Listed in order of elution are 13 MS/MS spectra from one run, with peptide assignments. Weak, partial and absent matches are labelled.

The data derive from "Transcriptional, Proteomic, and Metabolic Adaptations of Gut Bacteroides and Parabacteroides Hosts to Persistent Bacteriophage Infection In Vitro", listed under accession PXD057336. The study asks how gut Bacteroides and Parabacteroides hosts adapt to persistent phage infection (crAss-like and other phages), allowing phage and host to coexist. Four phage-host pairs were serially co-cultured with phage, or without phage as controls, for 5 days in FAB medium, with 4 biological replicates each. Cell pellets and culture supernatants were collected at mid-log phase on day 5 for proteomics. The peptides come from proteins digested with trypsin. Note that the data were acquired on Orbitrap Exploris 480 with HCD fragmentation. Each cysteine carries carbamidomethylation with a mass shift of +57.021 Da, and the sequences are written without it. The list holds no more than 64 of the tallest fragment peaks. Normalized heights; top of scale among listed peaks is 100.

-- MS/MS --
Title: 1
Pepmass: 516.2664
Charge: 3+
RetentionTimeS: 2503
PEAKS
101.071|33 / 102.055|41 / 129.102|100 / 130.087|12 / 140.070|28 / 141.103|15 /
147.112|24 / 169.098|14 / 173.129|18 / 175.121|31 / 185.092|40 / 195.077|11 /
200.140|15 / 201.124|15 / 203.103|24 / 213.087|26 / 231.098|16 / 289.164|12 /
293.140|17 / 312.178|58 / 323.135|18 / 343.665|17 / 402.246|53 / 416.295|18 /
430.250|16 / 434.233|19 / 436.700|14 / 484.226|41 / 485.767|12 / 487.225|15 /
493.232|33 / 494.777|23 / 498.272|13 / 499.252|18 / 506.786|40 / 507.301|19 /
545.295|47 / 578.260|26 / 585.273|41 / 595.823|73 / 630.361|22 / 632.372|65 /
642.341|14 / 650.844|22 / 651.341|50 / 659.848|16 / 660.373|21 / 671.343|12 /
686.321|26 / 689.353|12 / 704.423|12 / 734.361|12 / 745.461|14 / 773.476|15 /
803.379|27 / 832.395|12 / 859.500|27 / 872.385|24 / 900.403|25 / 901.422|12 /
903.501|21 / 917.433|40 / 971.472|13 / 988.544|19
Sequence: KLTGDSSNNIDLNR (strong, 90%)
Matched intensity: 14% | Backbone bonds with an ion: 6 of 13 | Precursor neutral mass: 1545.777 Da
Fragment ions:
175.121 y1
289.164 y2
402.246 y3
630.361 y5
671.343 b7-18
689.353 b7
803.379 b8
900.403 b9-17
917.433 b9
Probable co-eluting peptide: APM(ox)YVVGETTGDHR, 3+, precursor 516.91. Ions: b2 169.098, y2 312.178, y4 484.226, y6 686.321, b7 734.361, y8 872.385

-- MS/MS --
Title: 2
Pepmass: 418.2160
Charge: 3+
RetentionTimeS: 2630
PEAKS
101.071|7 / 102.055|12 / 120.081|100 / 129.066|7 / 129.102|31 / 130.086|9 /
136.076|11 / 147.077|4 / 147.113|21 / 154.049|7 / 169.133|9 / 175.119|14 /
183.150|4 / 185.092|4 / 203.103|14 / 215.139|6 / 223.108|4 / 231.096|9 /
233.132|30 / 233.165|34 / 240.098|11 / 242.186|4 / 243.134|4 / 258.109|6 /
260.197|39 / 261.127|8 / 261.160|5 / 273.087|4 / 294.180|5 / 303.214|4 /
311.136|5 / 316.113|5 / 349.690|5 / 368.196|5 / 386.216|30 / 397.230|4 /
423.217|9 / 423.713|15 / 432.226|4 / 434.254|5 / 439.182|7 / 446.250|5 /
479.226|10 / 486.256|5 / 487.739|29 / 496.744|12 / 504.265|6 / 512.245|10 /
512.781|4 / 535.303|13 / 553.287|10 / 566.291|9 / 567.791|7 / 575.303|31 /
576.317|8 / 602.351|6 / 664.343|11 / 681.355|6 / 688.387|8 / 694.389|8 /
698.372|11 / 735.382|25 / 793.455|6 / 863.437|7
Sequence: FLEQAETMKR (very strong, 99%)
Matched intensity: 42% | Backbone bonds with an ion: 9 of 9 | Precursor neutral mass: 1251.626 Da
Fragment ions:
101.071 imm. Q
102.055 imm. E
120.081 imm. F
175.119 y1
233.165 a2
261.160 b2
303.214 y2
368.196 y6^2
423.217 y7-18^2
423.713 y7-17^2
432.226 y7^2
434.254 y3
487.739 y8-18^2
496.744 y8^2
535.303 y4
553.287 y9^2
664.343 y5
735.382 y6
863.437 y7

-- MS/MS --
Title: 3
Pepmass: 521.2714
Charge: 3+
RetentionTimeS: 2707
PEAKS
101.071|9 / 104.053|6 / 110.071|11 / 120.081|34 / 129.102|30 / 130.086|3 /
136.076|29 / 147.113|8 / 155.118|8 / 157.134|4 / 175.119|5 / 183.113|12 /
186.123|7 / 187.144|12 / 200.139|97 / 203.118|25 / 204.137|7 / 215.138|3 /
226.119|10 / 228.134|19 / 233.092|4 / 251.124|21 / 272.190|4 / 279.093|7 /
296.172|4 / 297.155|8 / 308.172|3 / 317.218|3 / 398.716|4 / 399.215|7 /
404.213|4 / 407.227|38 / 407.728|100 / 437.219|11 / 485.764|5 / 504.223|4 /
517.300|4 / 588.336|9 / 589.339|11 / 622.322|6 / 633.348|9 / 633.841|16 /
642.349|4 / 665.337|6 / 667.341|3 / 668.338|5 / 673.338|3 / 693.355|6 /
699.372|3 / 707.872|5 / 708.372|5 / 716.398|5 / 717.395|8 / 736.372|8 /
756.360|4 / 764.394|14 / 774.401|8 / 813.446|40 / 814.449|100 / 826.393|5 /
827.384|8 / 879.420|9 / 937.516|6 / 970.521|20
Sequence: FMQGKPVAEQEIGK (very strong, 99%)
Matched intensity: 22% | Backbone bonds with an ion: 7 of 13 | Precursor neutral mass: 1560.792 Da
Fragment ions:
101.071 imm. Q
104.053 imm. M
120.081 imm. F
129.102 y1-18
130.086 y1-17
147.113 y1
186.123 y2-18
204.137 y2
251.124 a2
317.218 y3
485.764 y9^2
633.348 y12-18^2
633.841 y12-17^2
642.349 y12^2
707.872 y13^2
708.372 y13^2 iso1
774.401 y7
970.521 y9
Probable co-eluting peptide: NLPQAIQEK, 2+, precursor 520.79. Ions: b2 228.134, y3 404.213, y4 517.300, y5 588.336, y6 716.398, y7 813.446

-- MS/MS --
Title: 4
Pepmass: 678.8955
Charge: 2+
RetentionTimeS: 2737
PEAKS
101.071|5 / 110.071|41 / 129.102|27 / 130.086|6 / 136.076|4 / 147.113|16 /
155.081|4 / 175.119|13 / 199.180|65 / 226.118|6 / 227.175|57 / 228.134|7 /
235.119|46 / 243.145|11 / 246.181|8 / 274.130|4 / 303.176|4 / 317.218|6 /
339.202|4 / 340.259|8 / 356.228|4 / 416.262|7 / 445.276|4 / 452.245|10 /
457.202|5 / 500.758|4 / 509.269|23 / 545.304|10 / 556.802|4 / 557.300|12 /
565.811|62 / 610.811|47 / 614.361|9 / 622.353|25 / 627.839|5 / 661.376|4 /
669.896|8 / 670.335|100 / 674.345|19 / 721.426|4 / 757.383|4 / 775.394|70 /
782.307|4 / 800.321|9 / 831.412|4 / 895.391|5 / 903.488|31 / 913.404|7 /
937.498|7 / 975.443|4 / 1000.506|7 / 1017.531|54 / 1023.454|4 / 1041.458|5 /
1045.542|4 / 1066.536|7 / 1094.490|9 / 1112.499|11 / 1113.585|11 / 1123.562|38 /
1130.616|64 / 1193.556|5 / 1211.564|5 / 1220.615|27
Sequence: IILNKTEELQR (very strong, 99%)
Matched intensity: 54% | Backbone bonds with an ion: 10 of 10 | Precursor neutral mass: 1355.776 Da
Fragment ions:
101.071 imm. Q
175.119 y1
199.180 a2
227.175 b2
228.134 internal-LN
243.145 internal-NK
303.176 y2
340.259 b3
356.228 internal-LNK
416.262 y3
452.245 y7^2
500.758 y8-17^2
509.269 y8^2
545.304 y4
556.802 y9-18^2
557.300 y9-17^2
565.811 y9^2
622.353 y10^2
669.896 p-18^2
674.345 y5
757.383 y6-18
775.394 y6
903.488 y7
1000.506 y8-17
1017.531 y8
1113.585 y9-17
1130.616 y9
Probable co-eluting peptide: HPGESEYLQAVK, 2+, precursor 679.34. Ions: y1 147.113, b2 235.119, y2 246.181, y3 317.218, y4 445.276, y6 721.426, b7 800.321, b8 913.404, y8 937.498, b9 1041.458, y9 1066.536, b10 1112.499, y10 1123.562, b11 1211.564, y11 1220.615

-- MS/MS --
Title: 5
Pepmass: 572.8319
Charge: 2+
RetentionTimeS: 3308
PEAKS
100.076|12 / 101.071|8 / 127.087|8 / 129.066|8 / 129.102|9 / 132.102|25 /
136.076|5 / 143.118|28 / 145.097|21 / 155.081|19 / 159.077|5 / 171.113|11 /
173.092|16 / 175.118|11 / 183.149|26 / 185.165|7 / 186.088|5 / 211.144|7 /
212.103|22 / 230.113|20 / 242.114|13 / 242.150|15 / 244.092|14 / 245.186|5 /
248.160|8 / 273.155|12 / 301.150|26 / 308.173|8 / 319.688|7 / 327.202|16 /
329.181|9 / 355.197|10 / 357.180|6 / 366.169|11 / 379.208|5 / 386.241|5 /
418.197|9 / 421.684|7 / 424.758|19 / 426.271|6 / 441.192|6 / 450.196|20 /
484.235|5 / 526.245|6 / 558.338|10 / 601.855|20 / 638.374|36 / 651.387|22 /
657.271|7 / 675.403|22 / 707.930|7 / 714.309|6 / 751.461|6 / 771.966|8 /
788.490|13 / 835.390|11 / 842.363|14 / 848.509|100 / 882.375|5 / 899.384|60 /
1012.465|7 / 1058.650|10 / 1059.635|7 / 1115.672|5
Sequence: GADLLGKLETK (strong, 90%)
Matched intensity: 11% | Backbone bonds with an ion: 5 of 10 | Precursor neutral mass: 1143.649 Da
Fragment ions:
101.071 a2
129.066 b2
129.102 y1-18
244.092 b3
248.160 y2
329.181 a4
357.180 b4
675.403 y6
788.490 y7
Probable co-eluting peptide: VAHAM(ox)MGQGII, 2+, precursor 572.29. Ions: y1 132.102, b2 171.113, y2 245.186, b3 308.173, b4 379.208, b5 526.245, b7 714.309, b8 842.363, b9 899.384, b10 1012.465

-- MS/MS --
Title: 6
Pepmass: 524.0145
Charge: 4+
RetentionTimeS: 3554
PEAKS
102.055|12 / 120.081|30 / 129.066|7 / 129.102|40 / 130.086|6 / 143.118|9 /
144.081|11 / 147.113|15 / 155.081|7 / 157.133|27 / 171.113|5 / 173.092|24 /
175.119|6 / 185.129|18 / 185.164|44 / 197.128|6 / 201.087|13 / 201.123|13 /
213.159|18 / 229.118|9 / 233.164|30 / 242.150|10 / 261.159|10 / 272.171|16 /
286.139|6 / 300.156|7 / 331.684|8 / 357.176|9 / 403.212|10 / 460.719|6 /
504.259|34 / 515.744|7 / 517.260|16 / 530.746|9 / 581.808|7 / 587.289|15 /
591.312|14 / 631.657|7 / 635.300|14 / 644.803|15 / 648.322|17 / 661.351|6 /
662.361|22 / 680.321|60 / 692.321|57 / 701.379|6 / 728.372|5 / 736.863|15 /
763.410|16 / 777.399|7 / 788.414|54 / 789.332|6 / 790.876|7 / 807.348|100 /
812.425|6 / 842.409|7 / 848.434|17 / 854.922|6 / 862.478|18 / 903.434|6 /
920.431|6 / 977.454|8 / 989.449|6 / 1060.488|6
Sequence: AEALKDSTDWKATADELTK (strong, 90%)
Matched intensity: 16% | Backbone bonds with an ion: 7 of 18 | Precursor neutral mass: 2092.029 Da
Fragment ions:
102.055 imm. E
129.102 y1-18
130.086 y1-17
147.113 y1
173.092 a2
201.087 b2
581.808 y10^2
631.657 y17^3
777.399 y7
790.876 y14^2
848.434 y8
854.922 y15^2
Probable co-eluting peptide: VLADLAM(ox)NHPEAFK, 3+, precursor 524.60. Ions: b2 213.159, y5 591.312, y6 728.372, y7 842.409, y8 989.449, y9 1060.488

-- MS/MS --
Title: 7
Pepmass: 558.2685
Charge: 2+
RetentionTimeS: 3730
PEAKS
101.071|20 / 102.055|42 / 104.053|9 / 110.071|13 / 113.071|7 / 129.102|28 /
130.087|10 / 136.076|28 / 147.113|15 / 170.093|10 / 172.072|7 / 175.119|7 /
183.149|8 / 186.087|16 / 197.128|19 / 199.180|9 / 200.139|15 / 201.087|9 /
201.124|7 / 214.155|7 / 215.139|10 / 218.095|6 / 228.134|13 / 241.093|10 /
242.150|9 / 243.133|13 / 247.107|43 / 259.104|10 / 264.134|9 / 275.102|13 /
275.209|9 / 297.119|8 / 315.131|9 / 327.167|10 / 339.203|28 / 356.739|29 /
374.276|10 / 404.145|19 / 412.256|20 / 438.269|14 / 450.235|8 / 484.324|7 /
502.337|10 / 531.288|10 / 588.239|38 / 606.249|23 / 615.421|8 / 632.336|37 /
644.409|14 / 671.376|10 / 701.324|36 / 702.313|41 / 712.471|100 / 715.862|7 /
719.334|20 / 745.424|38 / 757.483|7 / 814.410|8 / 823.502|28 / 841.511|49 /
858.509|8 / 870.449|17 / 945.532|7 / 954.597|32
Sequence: NMNALYFSR (strong, 85%)
Matched intensity: 6% | Backbone bonds with an ion: 2 of 8 | Precursor neutral mass: 1114.522 Da
Fragment ions:
104.053 imm. M
136.076 imm. Y
175.119 y1
218.095 a2
870.449 y7
Probable co-eluting peptide: QYEANIIEPLQVKK, 3+, precursor 558.31. Ions: y1 147.113, y2 275.209, y3 374.276, y4 502.337, b5 606.249, y5 615.421, y6 712.471, b6 719.334, y7 841.511, y8 954.597

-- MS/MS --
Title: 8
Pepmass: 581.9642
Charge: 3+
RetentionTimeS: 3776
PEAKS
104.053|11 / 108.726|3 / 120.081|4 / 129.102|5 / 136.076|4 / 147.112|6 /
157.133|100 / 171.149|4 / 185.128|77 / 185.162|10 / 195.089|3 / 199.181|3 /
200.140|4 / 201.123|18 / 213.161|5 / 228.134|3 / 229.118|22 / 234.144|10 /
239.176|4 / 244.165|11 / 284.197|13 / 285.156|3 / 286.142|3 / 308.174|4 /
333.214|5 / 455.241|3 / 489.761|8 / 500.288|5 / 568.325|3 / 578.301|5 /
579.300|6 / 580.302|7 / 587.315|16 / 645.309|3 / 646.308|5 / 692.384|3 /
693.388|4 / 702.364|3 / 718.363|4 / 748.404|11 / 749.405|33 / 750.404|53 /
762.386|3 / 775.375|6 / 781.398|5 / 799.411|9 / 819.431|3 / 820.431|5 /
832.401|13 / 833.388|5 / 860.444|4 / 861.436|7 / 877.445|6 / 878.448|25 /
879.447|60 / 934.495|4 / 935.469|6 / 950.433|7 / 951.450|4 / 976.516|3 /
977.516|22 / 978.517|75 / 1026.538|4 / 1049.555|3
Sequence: GHLFISSGLGGMSGAQPK (strong, 90%)
Matched intensity: 15% | Backbone bonds with an ion: 12 of 17 | Precursor neutral mass: 1742.871 Da
Fragment ions:
104.053 imm. M
120.081 imm. F
129.102 y1-18
147.112 y1
195.089 b2
244.165 y2
285.156 y6-18^2
308.174 b3
455.241 b4
500.288 y5
568.325 b5
579.300 b12^2
587.315 y6
718.363 y7
775.375 y8
781.398 b8-18
799.411 b8
832.401 y9
1026.538 b11
Probable co-eluting peptide: AIVEGINMVSK, 2+, precursor 580.82. Ions: b2 185.128, y2 234.144, b3 284.197, y3 333.214, y5 578.301, y7 748.404, y8 877.445, y9 976.516

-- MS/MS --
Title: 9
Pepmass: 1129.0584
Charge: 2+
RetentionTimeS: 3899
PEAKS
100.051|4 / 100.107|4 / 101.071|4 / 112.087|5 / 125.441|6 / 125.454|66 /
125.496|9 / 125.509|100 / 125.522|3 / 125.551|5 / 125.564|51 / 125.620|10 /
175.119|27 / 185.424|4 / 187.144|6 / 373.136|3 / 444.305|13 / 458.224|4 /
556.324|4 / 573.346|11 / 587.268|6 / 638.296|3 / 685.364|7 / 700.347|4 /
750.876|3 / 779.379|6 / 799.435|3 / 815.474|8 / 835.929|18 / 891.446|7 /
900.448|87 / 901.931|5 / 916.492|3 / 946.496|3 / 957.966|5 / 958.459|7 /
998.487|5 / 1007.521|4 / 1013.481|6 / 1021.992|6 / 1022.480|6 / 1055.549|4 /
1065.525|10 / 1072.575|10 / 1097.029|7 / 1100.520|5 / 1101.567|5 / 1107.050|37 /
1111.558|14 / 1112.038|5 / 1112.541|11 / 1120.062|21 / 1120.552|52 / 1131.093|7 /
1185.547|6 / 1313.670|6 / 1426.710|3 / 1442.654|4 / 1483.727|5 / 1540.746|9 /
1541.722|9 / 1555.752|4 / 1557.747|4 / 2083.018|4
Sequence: TIQDELGGGGQEQEIEELRR (very strong, 99%)
Matched intensity: 47% | Backbone bonds with an ion: 11 of 19 | Precursor neutral mass: 2256.102 Da
Fragment ions:
101.071 imm. Q
112.087 imm. R-17
175.119 y1
187.144 a2
373.136 internal-QDE
444.305 y3
458.224 b4
556.324 y4-17
573.346 y4
587.268 b5
685.364 y5-17
700.347 b6
750.876 y13^2
779.379 y14^2
815.474 y6
835.929 y15^2
891.446 y16-18^2
900.448 y16^2
957.966 y17^2
958.459 y17^2 iso1
1013.481 y18-17^2
1021.992 y18^2
1055.549 y8-17
1072.575 y8
1120.062 p-18^2
1120.552 p-17^2
1185.547 b12
1426.710 y12-17
1442.654 b14
1483.727 y13-17
1540.746 y14-17
1557.747 y14
2083.018 b19

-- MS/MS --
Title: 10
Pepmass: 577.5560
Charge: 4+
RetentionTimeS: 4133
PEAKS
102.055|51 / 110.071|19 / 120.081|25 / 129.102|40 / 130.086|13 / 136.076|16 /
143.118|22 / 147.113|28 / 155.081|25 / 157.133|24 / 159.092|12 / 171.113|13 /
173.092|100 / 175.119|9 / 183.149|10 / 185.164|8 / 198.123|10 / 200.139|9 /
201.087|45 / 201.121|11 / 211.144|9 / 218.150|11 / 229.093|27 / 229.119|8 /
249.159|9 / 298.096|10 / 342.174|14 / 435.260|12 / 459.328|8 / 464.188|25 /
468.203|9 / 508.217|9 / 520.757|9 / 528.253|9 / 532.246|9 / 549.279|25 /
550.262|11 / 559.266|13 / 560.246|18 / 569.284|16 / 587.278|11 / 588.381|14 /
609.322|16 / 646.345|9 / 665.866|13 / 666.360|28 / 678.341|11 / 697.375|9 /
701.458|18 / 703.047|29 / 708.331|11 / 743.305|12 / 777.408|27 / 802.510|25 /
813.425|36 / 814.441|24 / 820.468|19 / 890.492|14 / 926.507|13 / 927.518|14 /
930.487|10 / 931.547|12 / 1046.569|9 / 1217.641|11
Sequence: AEGICHPIVLGNDETIEKLAK (very strong, 99%)
Matched intensity: 44% | Backbone bonds with an ion: 12 of 20 | Precursor neutral mass: 2306.195 Da
Fragment ions:
102.055 imm. E
110.071 imm. H
129.102 y1-18
130.086 y1-17
147.113 y1
173.092 a2
200.139 y2-18
201.087 b2
201.121 y2-17
218.150 y2
459.328 y4
468.203 internal-GICH
609.322 y11^2
646.345 y17^3
665.866 y12^2
701.458 y6
703.047 y19^3
802.510 y7
820.468 y15^2
931.547 y8
1046.569 y9
1217.641 y11

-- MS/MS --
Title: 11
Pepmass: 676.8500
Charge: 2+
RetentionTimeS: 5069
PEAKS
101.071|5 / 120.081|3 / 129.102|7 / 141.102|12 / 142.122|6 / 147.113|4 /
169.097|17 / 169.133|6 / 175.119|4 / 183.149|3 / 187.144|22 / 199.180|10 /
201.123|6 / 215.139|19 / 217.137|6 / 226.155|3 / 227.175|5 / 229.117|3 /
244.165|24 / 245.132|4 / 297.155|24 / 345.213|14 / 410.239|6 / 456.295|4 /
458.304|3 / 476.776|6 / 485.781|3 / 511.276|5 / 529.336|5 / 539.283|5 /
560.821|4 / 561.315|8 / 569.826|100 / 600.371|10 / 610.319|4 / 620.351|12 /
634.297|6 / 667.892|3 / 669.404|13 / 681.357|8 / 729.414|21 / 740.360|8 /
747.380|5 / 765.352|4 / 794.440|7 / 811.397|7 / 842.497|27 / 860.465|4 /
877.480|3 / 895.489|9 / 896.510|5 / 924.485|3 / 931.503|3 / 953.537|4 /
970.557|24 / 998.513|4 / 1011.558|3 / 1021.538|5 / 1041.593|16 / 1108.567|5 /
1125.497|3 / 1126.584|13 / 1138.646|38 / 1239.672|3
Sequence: LMSPIAPFYADK (strong, 90%)
Matched intensity: 9% | Backbone bonds with an ion: 6 of 11 | Precursor neutral mass: 1351.685 Da
Fragment ions:
120.081 imm. F
129.102 y1-18
147.113 y1
217.137 a2
245.132 b2
511.276 y9^2
740.360 y6
811.397 y7
924.485 y8
1021.538 y9
1108.567 y10
Probable co-eluting peptide: ITPAQLEAAITPK, 2+, precursor 676.89. Ions: b2 215.139, y2 244.165, y3 345.213, y5 529.336, y6 600.371, y7 729.414, y8 842.497, b9 895.489, y9 970.557, y10 1041.593, y11 1138.646

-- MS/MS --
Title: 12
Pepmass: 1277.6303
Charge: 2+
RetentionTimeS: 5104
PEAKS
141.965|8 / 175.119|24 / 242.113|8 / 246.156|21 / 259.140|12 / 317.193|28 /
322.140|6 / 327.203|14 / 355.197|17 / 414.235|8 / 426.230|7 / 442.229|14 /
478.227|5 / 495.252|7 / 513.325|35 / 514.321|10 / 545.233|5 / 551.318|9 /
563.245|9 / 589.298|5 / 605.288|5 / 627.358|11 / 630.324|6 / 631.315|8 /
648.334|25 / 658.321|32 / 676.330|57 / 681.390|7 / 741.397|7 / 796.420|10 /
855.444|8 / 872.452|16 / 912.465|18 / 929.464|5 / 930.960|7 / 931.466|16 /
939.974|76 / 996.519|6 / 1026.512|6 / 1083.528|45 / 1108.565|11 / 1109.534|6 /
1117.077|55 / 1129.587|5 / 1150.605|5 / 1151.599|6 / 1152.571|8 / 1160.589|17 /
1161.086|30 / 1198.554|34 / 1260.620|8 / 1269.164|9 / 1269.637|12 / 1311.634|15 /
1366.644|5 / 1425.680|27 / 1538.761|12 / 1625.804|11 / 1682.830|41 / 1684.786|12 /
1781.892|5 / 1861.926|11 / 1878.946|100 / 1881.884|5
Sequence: AYSPSGLPVGSLNLDGNGNNNPVAAR (very strong, 99%)
Matched intensity: 78% | Backbone bonds with an ion: 20 of 25 | Precursor neutral mass: 2553.246 Da
Fragment ions:
175.119 y1
242.113 internal-PSG
246.156 y2
317.193 y3
322.140 b3
355.197 internal-PSGL
545.233 b6-18
551.318 internal-PSGLPV
563.245 b6
627.358 y6
648.334 a7
658.321 b7-18
676.330 b7
741.397 y7
855.444 y8
872.452 b9
912.465 y9
929.464 b10
930.960 y19-18^2
931.466 y19-17^2
939.974 y19^2
996.519 y20^2
1026.512 y10
1083.528 y11
1108.565 y23-17^2
1117.077 y23^2
1129.587 b12
1160.589 y24^2
1161.086 y24^2 iso1
1198.554 y12
1311.634 y13
1425.680 y14
1538.761 y15
1625.804 y16
1682.830 y17
1781.892 y18
1861.926 y19-17
1878.946 y19

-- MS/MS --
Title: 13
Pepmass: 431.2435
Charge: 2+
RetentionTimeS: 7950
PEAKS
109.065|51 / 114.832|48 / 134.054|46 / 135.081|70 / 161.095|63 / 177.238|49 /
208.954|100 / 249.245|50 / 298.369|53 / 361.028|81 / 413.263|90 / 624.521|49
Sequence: QRKTLSE (weak, 60%)
Precursor neutral mass: 860.472 Da
Fragment ions:
413.263 b3